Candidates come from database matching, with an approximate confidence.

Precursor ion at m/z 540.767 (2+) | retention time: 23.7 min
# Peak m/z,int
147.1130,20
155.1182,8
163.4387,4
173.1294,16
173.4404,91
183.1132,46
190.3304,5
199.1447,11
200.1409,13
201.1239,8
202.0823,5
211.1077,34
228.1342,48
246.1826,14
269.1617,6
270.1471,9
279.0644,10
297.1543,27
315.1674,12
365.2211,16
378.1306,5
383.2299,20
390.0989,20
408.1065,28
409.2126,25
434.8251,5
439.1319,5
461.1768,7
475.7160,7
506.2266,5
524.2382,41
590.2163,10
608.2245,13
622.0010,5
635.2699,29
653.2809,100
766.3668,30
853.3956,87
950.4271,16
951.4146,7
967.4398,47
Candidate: LNSIEDM[+31.9898]VK, probability 0.90
Modified residues: dioxidation on M7 | Share of listed intensity explained: 74% | Backbone bonds with an ion: 8 of 8 | Precursor neutral mass: 1079.519 Da
Ion assignments:
653.2809 y5+
853.3956 y7+
228.1342 b2+
967.4398 y8+
183.1132 internal SI-H2O
524.2382 y4+
211.1077 b2-NH3+
766.3668 y6+
635.2699 y5-H2O+
408.1065 internal EDM[+31.9898]
297.1543 b3-H2O+
409.2126 y3+
147.1130 y1+
390.0989 internal EDM[+31.9898]-H2O
173.1294 internal SI-CO
246.1826 y2+
200.1409 a2+
315.1674 b3+
279.0644 internal DM[+31.9898]
201.1239 internal SI
475.7160 y8-NH3++
202.0823 internal NS
378.1306 internal DM[+31.9898]V
506.2266 y4-H2O+

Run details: Biological source: Clostridioides difficile 630. RNA-binding proteins of Clostridium difficile strain 630 were captured from cell lysate with biotinylated bait RNAs on streptavidin beads and identified by mass spectrometry. Bait RNAs coupled to adaptor-biotin streptavidin Dynabeads M-270; lysate applied, washed, eluted with LDS sample buffer; LC-MS/MS on Orbitrap Fusion. The sample: strain: 630; material: cell lysate; extract: RNA-bait pull-down eluate (streptavidin beads). The enzyme used for digestion was trypsin. MS/MS on Orbitrap Fusion, fragmentation by HCD.